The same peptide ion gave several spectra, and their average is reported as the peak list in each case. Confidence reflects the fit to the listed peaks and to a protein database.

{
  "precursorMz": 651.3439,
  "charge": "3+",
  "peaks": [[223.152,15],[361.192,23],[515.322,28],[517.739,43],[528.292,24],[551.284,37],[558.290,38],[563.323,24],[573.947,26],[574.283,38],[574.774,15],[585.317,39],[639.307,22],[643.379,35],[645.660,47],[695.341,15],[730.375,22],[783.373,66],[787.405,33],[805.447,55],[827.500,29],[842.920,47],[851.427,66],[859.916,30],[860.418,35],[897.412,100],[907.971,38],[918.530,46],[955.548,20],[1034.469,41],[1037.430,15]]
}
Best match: HLQALIELHNMTGTFAR
Certainty: 99%
Alternatives: none
Mods: none
Calculated monoisotopic mass: 1951.0098 Da
Bond coverage: 9 of 16
Stretches of unproven order: A4-L5, I6-E7, M11-T12, G13-R17
Peak labels:
m/z 223.152: a2
m/z 361.192: b3-H2O
m/z 517.739: y9^2+
m/z 528.292: b9^2+
m/z 551.284: y5
m/z 563.323: b5
m/z 574.283: y10^2+
m/z 585.317: b10^2+
m/z 645.660: prec-NH3^3+
m/z 695.341: y12^2+
m/z 783.373: y7
m/z 787.405: y14^2+
m/z 805.447: b7
m/z 842.920: y15-NH3^2+
m/z 851.427: y15^2+
m/z 897.412: y8
m/z 907.971: y16^2+
m/z 918.530: b8
m/z 1034.469: y9

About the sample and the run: Species: Zea mays. Method used for fragmentation: CID.